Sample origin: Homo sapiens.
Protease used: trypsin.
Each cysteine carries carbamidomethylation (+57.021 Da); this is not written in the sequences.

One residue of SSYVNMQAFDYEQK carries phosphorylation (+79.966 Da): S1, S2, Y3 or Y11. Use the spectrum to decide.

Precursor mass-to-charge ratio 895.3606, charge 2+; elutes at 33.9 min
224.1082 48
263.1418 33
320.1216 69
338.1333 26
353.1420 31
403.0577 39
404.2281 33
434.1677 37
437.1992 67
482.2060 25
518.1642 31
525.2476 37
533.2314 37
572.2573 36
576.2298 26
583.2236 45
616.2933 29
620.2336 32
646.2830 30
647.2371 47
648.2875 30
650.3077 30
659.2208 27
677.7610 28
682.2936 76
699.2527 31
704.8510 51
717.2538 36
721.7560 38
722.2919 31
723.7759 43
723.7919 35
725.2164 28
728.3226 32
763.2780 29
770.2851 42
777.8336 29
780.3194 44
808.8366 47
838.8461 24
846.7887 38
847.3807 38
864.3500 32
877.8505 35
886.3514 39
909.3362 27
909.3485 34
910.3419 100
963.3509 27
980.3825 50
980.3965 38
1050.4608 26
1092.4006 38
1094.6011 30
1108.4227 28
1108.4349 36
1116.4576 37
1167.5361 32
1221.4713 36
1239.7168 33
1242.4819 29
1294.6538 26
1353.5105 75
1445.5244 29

The site that agrees with b4 at 437.1992, y7 at 980.3825 and y10 at 1353.5105 is Y11 and not Y3. A modification at Y11 accounts for b4 at 437.1992, y7 at 980.3825 and y10 at 1353.5105, whereas one at S2 does not. For b4 at 437.1992, y7 at 980.3825 and y10 at 1353.5105, Y11 gives a match and placement on S1 gives none. The modified residue is Y11: SSYVNMQAFDY[Phospho]EQK.

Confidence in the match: 99%
Interpreted peaks: 320.1216 [b3-H2O] | 338.1333 [b3] | 437.1992 [b4] | 533.2314 [b5-H2O] | 620.2336 [y9 2+] | 647.2371 [y4] | 682.2936 [b6] | 864.3500 [b8-NH3] | 886.3514 [precursor-H2O 2+] | 909.3362 [y6] | 963.3509 [y7-NH3] | 980.3825 [y7] | 1108.4349 [y8] | 1221.4713 [y9-H2O] | 1353.5105 [y10]